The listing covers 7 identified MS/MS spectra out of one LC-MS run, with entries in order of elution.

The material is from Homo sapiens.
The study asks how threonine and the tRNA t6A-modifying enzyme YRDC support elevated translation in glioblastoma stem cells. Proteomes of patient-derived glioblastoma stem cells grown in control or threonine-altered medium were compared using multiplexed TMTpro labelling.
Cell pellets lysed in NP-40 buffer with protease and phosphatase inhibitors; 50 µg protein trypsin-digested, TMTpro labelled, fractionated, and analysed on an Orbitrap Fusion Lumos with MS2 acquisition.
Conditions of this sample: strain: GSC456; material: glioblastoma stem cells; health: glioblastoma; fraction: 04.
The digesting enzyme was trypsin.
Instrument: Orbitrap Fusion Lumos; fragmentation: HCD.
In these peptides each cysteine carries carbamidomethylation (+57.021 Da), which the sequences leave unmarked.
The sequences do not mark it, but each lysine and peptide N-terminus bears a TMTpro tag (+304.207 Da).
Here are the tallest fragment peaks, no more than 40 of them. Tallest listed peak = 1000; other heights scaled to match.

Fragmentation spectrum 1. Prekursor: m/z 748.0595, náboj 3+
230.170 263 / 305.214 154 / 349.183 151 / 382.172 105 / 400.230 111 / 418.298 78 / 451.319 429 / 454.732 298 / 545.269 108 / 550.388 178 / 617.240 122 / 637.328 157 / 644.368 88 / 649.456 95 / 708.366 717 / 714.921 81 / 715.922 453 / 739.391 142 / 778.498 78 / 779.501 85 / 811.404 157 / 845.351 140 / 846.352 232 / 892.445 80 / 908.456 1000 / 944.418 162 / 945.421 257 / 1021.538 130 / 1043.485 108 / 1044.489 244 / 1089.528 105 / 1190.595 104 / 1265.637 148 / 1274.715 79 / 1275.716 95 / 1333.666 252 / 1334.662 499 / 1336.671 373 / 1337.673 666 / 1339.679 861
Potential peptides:
- M[+15.9949]GQAPSQSLLPPAQDQPR picked at isotope +1 (prob. 0.90)
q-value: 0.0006
Marked peaks:
400.23  y3+
811.40  y7+
908.46  y8+
454.73  y8++
1021.54  y9+
637.33  b3+
708.37  b4+
892.45  b6+
644.37  b4-CH4SO+
1089.53  b8-H2O+
305.21  intact tag

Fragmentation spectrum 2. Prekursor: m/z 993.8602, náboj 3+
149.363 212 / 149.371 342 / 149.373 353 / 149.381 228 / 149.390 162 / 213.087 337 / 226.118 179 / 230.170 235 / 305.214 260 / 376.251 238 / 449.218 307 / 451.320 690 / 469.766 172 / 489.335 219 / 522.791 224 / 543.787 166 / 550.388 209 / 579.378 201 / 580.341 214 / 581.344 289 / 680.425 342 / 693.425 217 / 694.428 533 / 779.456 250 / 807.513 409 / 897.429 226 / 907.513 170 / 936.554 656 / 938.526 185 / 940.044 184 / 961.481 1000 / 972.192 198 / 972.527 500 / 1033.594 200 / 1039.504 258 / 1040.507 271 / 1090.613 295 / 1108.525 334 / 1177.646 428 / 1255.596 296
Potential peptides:
- AITYNAM[+15.9949]LAETSTVFHQNDVK picked at isotope +2 (prob. 0.90)
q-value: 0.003
Marked peaks:
451.32  y1+
550.39  y2+
779.46  y4+
907.51  y5+
522.79  y6++
376.25  b1+
489.34  b2+
938.53  b6+
305.21  intact tag

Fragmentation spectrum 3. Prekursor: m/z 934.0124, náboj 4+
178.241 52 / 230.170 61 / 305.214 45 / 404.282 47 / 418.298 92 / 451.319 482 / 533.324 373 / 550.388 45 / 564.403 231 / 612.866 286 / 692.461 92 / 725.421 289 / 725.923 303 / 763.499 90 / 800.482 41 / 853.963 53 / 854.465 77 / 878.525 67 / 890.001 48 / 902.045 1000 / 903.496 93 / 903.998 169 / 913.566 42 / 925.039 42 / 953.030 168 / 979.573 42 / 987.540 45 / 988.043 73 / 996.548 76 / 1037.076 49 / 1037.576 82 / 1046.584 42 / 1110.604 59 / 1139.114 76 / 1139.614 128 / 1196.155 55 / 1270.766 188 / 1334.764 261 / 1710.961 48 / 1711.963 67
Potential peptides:
- VVECKPQPCVVSVEGLSSSTTDAQLK picked at isotope +2 (prob. 0.98)
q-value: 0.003
Marked peaks:
451.32  y1+
564.40  y2+
692.46  y3+
763.50  y4+
878.53  y5+
979.57  y6+
404.28  b1+
612.87  b5++
725.42  b7++
853.96  b9++
903.50  b10++
953.03  b11++
996.55  b12++
1110.60  b14++
1139.11  b15++
987.54  b12-H2O++
988.04  b12-NH3++
1037.08  b13-H2O++
1037.58  b13-NH3++
305.21  intact tag
725.92  b7++ 13C
854.47  b9++ 13C
904.00  b10++ 13C
1139.61  b15++ 13C

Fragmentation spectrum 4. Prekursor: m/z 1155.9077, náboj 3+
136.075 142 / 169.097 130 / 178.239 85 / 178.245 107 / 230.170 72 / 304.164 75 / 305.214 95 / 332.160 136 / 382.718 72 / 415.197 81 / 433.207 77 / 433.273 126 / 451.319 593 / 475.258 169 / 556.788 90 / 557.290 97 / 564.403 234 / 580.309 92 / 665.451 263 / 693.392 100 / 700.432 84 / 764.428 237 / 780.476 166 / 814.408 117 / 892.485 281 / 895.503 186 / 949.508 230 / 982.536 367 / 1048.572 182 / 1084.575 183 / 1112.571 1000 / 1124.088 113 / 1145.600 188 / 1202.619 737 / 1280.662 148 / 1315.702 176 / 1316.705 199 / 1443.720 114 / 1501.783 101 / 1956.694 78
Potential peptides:
- QM[+15.9949]LAQGYPAYTTSCAWLGYSDDTLK picked at isotope +1 (prob. 0.99)
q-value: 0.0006
Marked peaks:
451.32  y1+
564.40  y2+
665.45  y3+
780.48  y4+
895.50  y5+
982.54  y6+
1145.60  y7+
1202.62  y8+
1315.70  y9+
1501.78  y10+
433.27  b1+
580.31  b2+
693.39  b3+
764.43  b4+
892.49  b5+
949.51  b6+
1112.57  b7+
1280.66  b9+
1443.72  b10+
700.43  b4-CH4SO+
1048.57  b7-CH4SO+
1084.58  a7+
169.10  internal PA
332.16  internal YPA
433.21  internal PAYT
136.08  Y immonium
305.21  intact tag
1316.71  y9+ 13C

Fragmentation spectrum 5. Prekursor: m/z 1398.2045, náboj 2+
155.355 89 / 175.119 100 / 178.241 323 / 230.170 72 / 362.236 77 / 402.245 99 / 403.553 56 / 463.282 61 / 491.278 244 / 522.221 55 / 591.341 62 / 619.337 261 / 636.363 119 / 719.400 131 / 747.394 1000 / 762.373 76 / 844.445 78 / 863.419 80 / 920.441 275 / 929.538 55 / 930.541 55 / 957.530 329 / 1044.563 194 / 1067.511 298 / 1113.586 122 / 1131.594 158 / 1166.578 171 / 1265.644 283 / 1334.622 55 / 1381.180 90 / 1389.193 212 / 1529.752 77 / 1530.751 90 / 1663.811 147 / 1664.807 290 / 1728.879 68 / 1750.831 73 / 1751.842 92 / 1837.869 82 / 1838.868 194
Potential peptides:
- GEQQPISSPWDVVFGTSGSEVQR picked at isotope +1 (prob. 0.99)
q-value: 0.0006
Marked peaks:
175.12  y1+
402.25  y3+
762.37  y7+
863.42  y8+
920.44  y9+
1067.51  y10+
1166.58  y11+
1265.64  y12+
1663.81  y15+
1750.83  y16+
1837.87  y17+
362.24  b1+
491.28  b2+
619.34  b3+
747.39  b4+
844.45  b5+
957.53  b6+
1044.56  b7+
1131.59  b8+
1529.75  b11+
1113.59  b8-H2O+
463.28  a2+
591.34  a3+
719.40  a4+
929.54  a6+
1389.19  prec-NH3++
930.54  a6+ 13C
1530.75  b11+ 13C
1664.81  y15+ 13C
1751.84  y16+ 13C
1838.87  y17+ 13C

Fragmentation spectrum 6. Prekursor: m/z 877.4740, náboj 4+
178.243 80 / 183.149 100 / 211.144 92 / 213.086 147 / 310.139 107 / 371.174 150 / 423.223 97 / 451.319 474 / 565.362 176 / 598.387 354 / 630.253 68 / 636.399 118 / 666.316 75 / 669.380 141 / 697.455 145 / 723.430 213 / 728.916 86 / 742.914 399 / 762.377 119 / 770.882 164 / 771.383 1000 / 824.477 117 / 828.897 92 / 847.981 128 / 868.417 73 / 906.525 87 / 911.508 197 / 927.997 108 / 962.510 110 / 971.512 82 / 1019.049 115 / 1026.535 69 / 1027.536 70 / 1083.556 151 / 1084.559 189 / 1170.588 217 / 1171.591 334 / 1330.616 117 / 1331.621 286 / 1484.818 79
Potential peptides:
- EKDINEFPLCSLPEGVDQEVFK picked at isotope +1 (prob. 0.90)
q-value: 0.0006
Marked peaks:
451.32  y1+
598.39  y2+
697.46  y3+
669.38  b6++
1484.82  b7+
742.91  b7++
847.98  b9++
928.00  b10++
971.51  b11++
962.51  b11-H2O++
1019.05  b12-H2O++
371.17  internal PLC

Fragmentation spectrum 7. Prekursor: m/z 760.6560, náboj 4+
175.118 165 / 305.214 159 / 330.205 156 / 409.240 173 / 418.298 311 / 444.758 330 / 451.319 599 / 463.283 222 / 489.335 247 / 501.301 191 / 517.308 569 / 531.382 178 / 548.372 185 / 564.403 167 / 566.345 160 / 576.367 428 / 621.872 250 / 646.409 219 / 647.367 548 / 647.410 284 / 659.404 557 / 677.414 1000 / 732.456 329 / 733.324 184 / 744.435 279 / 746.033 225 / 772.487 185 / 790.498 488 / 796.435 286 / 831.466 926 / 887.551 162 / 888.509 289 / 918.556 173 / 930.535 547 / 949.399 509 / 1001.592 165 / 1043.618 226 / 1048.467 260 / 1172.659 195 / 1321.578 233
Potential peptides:
- GTITIQDTGIGM[+15.9949]TQEELVSNLGTIAR picked at isotope +1 (prob. 0.90)
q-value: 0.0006
Marked peaks:
175.12  y1+
517.31  y5+
744.44  y7+
831.47  y8+
930.54  y9+
1043.62  y10+
1172.66  y11+
463.28  b2+
576.37  b3+
677.41  b4+
790.50  b5+
918.56  b6+
659.40  b4-H2O+
772.49  b5-H2O+
548.37  a3+
305.21  intact tag